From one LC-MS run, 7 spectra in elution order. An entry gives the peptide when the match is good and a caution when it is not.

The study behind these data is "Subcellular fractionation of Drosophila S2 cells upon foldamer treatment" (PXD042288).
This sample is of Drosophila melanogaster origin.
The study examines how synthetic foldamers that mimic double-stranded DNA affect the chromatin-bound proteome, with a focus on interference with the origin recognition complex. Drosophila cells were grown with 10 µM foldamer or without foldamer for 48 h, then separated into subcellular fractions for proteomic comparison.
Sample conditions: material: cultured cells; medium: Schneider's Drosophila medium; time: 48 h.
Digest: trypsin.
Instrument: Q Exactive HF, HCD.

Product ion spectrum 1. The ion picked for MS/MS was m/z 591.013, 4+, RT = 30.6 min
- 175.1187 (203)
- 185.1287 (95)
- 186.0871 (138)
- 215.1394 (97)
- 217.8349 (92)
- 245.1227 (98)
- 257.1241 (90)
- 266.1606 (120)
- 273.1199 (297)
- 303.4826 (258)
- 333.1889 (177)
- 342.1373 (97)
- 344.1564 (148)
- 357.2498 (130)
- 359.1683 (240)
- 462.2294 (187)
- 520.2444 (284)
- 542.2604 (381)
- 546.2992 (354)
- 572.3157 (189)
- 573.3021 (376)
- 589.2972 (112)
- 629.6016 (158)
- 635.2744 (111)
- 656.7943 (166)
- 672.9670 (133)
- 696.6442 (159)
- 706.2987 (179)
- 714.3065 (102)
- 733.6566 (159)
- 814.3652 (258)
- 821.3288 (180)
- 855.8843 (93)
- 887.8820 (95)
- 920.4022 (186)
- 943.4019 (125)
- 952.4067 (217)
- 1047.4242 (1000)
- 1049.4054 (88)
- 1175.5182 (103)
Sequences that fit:
- SGQAIEM(+15.99)SIDHKPEDDEEASR as its M+1 isotope 0.99
What each peak is:
ion	m/z
y1	175.1187
y3	333.1889
y4	462.2294
y6	706.2987
y7	821.3288
y9	1047.4242
y10	1175.5182
y11^2+	656.7943
y12^2+	714.3065
y14^2+	814.3652
y15^2+	887.8820
y16^2+	952.4067
y16^3+	635.2744
y17^3+	672.9670
y18^3+	696.6442
b3	273.1199
b4	344.1564
y15-CH4SO^2+	855.8843
y16-CH4SO^2+	920.4022
y16-H2O^2+	943.4019
a3	245.1227
internal AI	185.1287
internal GQ	186.0871
internal GQA	257.1241
internal HK	266.1606

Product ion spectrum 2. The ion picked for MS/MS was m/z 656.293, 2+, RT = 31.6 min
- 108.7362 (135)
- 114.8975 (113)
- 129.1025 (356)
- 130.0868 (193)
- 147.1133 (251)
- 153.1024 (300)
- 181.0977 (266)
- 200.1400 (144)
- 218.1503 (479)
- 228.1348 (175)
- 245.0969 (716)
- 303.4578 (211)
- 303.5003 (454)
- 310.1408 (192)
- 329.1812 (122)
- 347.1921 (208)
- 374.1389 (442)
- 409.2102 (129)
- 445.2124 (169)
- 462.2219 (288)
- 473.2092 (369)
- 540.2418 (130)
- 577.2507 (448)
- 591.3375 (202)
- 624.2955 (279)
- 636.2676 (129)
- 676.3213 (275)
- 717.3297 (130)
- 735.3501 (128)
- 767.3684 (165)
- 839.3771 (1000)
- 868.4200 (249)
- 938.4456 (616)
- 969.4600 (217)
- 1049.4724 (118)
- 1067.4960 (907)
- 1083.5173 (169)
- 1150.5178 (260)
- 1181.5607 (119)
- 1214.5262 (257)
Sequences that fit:
- PM(+15.99)EVYVDDEAK 0.99
What each peak is:
ion	m/z
y1	147.1133
y2	218.1503
y3	347.1921
y4	462.2219
y5	577.2507
y6	676.3213
y7	839.3771
y8	938.4456
y9	1067.4960
y10	1214.5262
b2	245.0969
b3	374.1389
b4	473.2092
b5	636.2676
b6	735.3501
y1-H2O	129.1025
y1-NH3	130.0868
y2-H2O	200.1400
y3-H2O	329.1812
y9-H2O	1049.4724
b2-CH4SO	181.0977
b3-CH4SO	310.1408
b4-CH4SO	409.2102
b6-H2O	717.3297
a4	445.2124
prec-CH4SO^2+	624.2955

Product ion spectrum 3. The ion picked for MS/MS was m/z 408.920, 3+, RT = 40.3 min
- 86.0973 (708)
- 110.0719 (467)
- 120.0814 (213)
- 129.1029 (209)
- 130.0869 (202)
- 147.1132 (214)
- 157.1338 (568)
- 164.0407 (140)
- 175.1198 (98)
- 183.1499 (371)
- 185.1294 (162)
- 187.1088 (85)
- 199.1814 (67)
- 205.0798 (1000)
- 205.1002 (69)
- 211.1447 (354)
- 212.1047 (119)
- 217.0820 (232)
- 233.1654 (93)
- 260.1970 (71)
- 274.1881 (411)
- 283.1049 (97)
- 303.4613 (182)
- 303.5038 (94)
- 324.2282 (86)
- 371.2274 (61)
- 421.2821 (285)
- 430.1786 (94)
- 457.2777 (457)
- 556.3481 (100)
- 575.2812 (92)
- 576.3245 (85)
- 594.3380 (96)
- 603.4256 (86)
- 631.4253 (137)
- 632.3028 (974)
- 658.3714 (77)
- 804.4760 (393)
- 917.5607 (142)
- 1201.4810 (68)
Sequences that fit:
- PPILPLHPNVK 0.98
What each peak is:
ion	m/z
y1	147.1132
y4	457.2777
y5	594.3380
y7	804.4760
y8	917.5607
b4	421.2821
b6	631.4253
y1-H2O	129.1029
y1-NH3	130.0869
a6	603.4256
internal PIL	324.2282
internal PLHPNV	658.3714
immonium L/I	86.0973
immonium H	110.0719

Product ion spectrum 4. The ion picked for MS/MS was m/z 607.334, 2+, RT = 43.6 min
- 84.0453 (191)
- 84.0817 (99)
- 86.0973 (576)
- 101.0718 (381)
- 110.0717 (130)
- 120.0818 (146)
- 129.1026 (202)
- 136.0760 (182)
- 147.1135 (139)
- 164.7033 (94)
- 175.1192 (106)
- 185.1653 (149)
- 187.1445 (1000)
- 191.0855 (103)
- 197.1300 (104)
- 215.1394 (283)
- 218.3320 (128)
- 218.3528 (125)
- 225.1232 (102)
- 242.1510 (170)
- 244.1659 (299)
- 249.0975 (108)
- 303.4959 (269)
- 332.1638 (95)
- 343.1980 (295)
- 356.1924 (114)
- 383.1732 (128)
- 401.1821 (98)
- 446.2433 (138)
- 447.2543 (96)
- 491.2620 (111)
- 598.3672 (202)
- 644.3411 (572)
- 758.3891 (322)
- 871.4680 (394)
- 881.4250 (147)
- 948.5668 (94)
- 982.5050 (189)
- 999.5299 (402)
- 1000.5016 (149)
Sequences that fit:
- TIQLNPTW(+15.99)PK 0.75
What each peak is:
ion	m/z
y1	147.1135
y2	244.1659
y3	446.2433
y5	644.3411
y6	758.3891
y7	871.4680
y8	999.5299
b2	215.1394
b3	343.1980
y1-H2O	129.1026
y8-NH3	982.5050
y8-H2O^2+	491.2620
b2-H2O	197.1300
a2	187.1445
internal IQ	242.1510
internal QLN	356.1924
internal PTW(+15.99)-H2O	383.1732
internal PTW(+15.99)	401.1821
immonium Q-NH3	84.0453
immonium K-NH3	84.0817
immonium L/I	86.0973
immonium Q	101.0718

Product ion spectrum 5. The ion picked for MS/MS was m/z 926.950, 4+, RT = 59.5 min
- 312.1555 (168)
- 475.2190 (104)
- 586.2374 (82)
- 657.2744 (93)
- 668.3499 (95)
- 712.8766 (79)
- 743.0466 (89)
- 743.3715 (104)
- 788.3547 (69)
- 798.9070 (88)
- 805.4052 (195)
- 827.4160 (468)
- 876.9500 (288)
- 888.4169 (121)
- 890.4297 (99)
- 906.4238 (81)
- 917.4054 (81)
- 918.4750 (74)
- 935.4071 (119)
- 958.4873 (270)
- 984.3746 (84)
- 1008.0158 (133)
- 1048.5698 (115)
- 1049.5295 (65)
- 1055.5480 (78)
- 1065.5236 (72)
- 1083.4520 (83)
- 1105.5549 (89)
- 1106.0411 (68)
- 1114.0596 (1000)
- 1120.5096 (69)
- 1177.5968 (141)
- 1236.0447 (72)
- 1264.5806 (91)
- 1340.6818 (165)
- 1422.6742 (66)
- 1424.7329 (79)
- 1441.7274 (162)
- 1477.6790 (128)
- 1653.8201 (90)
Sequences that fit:
- NGSVDVTDFLESNVPDVYVGGDIANAHIHGLAHDR as its M+1 isotope 0.90
What each peak is:
ion	m/z
y6	668.3499
y7	805.4052
y8	918.4750
y9	1055.5480
y13	1424.7329
y13^2+	712.8766
y15^2+	798.9070
y16	1653.8201
y16^2+	827.4160
y17^2+	876.9500
y18^2+	958.4873
y19^2+	1008.0158
y20^2+	1065.5236
y21^2+	1114.0596
y21^3+	743.0466
b8	788.3547
b9	935.4071
b12	1264.5806
b14	1477.6790
y21-NH3^2+	1105.5549
b9-H2O	917.4054
internal VPD	312.1555
internal PDVY	475.2190

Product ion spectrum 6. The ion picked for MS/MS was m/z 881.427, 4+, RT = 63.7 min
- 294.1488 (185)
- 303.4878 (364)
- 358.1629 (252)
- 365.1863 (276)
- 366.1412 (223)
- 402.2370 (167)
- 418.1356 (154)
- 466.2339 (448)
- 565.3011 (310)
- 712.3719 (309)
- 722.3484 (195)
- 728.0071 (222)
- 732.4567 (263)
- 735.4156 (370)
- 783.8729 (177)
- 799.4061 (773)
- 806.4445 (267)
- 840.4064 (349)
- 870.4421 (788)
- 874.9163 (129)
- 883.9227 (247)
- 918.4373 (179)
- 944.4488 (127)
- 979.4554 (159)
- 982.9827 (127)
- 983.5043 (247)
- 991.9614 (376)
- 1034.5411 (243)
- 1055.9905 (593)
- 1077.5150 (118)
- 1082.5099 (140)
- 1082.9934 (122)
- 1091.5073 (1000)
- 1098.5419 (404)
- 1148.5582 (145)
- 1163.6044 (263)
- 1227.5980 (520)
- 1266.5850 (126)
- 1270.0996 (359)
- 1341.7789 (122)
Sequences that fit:
- SHPTADLSTENLHYLSSEQALEDLASFVTAM(+15.99)K as its M+1 isotope 0.99
What each peak is:
ion	m/z
y2	294.1488
y3	365.1863
y4	466.2339
y5	565.3011
y6	712.3719
y7	799.4061
y8	870.4421
y11	1227.5980
b7	722.3484
b15^2+	840.4064
b16^2+	883.9227
b18^2+	991.9614
b19^2+	1055.9905
b20^2+	1091.5073
b20^3+	728.0071
y4-CH4SO	402.2370
y8-CH4SO	806.4445
y11-CH4SO	1163.6044
b16-H2O^2+	874.9163
b17-H2O^2+	918.4373
b20-H2O^2+	1082.5099
b20-NH3^2+	1082.9934
internal LED	358.1629

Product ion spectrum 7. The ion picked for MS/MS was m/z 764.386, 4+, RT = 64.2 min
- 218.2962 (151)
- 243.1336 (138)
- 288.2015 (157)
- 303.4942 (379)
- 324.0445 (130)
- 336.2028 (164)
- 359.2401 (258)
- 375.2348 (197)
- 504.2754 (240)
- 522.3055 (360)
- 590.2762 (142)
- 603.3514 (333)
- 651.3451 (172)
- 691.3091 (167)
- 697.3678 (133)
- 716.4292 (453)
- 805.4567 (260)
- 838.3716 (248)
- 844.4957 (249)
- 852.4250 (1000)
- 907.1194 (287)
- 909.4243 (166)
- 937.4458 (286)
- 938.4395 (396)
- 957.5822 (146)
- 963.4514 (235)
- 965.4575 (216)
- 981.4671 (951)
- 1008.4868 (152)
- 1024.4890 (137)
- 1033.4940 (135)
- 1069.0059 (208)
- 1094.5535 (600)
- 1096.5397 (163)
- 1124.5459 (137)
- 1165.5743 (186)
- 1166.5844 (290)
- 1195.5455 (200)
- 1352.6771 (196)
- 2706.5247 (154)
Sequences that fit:
- VVHAVEVALATFNAESNGSYLQLVEISR + a calcium ion in place of two protons (+37.947 Da) (site open) 0.40
What each peak is:
ion	m/z
y3	375.2348
y4	504.2754
y5	603.3514
y6	716.4292
y7	844.4957
y8	957.5822
y16^2+	909.4243
y18^2+	1033.4940
y19^2+	1069.0059
b3	336.2028
b8	805.4567
y18-H2O^2+	1024.4890